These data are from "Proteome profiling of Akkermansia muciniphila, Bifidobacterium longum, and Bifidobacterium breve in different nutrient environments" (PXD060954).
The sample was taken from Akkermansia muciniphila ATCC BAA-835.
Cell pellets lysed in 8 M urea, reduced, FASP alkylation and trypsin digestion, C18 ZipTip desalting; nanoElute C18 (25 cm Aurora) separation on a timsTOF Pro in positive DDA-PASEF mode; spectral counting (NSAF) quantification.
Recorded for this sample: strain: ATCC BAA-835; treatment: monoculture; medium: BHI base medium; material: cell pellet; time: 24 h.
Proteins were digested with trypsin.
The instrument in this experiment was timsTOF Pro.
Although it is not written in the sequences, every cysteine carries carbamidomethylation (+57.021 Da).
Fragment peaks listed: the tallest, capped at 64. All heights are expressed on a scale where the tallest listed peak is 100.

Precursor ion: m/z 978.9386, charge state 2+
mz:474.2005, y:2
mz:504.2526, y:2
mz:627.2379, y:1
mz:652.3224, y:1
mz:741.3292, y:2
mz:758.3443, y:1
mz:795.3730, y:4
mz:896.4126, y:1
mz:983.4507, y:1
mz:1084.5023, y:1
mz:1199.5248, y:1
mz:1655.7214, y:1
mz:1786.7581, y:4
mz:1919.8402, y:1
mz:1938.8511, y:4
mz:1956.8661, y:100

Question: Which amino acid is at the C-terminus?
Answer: Arginine [R].

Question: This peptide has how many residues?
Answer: Peptide length = 19 residues.

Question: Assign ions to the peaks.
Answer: 474.2005 b5, 504.2526 y4, 758.3443 b8, 795.3730 y7, 896.4126 y8, 983.4507 y9, 1084.5023 y10, 1199.5248 y11, 1655.7214 y16, 1786.7581 y17, 1956.8661 prec

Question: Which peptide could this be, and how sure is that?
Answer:
#1 LGMGDGNLDTSTGSFSQNR, confident

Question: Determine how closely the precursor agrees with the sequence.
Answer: The m/z should be 978.9394 in theory, so the error is -0.9 ppm.

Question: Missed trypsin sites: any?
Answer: Missed sites: 0.

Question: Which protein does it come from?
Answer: Ice-binding protein C-terminal domain-containing protein (Amuc_0215, B2UMA9), residues 71 to 89.

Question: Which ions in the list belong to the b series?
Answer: b5 and b8.